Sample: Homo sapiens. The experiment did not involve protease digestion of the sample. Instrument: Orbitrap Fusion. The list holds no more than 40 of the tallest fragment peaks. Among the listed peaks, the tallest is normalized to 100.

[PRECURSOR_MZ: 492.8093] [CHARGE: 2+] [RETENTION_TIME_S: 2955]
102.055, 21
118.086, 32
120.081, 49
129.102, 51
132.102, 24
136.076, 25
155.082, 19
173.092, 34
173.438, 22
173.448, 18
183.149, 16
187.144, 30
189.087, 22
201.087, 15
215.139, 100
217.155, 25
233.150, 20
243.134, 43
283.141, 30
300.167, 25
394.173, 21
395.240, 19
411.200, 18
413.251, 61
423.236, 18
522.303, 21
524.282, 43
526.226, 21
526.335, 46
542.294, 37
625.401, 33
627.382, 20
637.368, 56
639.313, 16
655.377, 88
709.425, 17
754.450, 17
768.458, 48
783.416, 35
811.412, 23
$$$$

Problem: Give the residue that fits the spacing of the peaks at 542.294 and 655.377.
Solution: Between the peaks lies a gap of 113.083, matching leucine or isoleucine (L/I), for which the residue mass is 113.084.

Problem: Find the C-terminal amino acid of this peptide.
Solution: V = valine.

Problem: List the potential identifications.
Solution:
#1 IENGKLIVV (0.95)

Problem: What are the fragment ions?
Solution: y1+ 118.086, y2+ 217.155, b2+ 243.134, b5+ 542.294, b6+ 655.377, b7+ 768.458, b5-H2O+ 524.282, b6-H2O+ 637.368, a2+ 215.139, a6+ 627.382, internal NGK 300.167, internal NGKL 413.251, Imm-E 102.055